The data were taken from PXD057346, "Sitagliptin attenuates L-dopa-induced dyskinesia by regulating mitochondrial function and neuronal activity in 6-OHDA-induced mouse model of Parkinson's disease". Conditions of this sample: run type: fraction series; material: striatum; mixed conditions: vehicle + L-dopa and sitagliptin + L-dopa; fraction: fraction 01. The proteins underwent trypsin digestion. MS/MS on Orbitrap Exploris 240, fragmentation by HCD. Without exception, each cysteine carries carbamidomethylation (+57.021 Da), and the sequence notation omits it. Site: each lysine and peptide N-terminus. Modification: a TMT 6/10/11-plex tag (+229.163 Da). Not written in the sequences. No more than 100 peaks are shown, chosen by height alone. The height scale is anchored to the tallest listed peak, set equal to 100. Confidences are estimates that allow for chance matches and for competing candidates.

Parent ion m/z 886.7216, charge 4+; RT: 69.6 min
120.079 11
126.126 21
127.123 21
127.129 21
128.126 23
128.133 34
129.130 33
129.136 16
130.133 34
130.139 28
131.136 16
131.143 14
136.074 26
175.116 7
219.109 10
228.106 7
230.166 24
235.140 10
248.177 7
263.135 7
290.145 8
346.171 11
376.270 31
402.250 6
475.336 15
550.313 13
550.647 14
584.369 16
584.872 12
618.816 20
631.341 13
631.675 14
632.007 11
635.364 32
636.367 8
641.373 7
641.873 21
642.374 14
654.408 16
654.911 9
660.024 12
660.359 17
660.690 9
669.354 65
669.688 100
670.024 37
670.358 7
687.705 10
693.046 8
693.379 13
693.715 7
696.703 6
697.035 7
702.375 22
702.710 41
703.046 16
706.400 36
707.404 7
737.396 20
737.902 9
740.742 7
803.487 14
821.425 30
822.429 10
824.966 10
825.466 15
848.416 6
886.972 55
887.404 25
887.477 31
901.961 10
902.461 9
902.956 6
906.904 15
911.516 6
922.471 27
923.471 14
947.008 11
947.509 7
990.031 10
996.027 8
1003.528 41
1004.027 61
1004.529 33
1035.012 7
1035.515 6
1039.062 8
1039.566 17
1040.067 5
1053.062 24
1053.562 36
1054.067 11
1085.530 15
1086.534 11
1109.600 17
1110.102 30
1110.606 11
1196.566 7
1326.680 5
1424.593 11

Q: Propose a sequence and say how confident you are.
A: KTDFKPEDENNVLIQYTN(+0.98)ACVK (firm)

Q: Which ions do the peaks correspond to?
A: 376.270 is y1, 475.336 is y2, 635.364 is y3, 706.400 is y4, 821.425 is y5, 922.471 is y6, 1085.530 is y7, 1326.680 is y9, 803.487 is b3, 402.250 is b3(2+), 654.408 is b5(2+), 824.966 is b8(2+), 550.313 is b8(3+), 631.341 is b10(3+), 1003.528 is b11(2+), 669.354 is b11(3+), 1053.062 is b12(2+), 702.375 is b12(3+), 1109.600 is b13(2+), 1196.566 is y8-NH3, 120.079 is immonium F, 136.074 is immonium Y, 230.166 is whole tag, 126.126 is reporter, 127.123 is reporter, 127.129 is reporter, 128.126 is reporter, 128.133 is reporter, 129.130 is reporter, 129.136 is reporter, 130.133 is reporter, 130.139 is reporter, 131.136 is reporter, 131.143 is reporter, 550.647 is b8(3+) isotope, 631.675 is b10(3+) isotope, 632.007 is b10(3+) 2nd isotope, 636.367 is y3 isotope, 654.911 is b5(2+) isotope, 669.688 is b11(3+) isotope, 670.024 is b11(3+) 2nd isotope, 670.358 is b11(3+) 3rd isotope, 702.710 is b12(3+) isotope, 703.046 is b12(3+) 2nd isotope, 707.404 is y4 isotope, 822.429 is y5 isotope, 825.466 is b8(2+) isotope, 923.471 is y6 isotope, 1004.027 is b11(2+) isotope, 1004.529 is b11(2+) 2nd isotope, 1053.562 is b12(2+) isotope, 1054.067 is b12(2+) 2nd isotope, 1086.534 is y7 isotope, 1110.102 is b13(2+) isotope, 1110.606 is b13(2+) 2nd isotope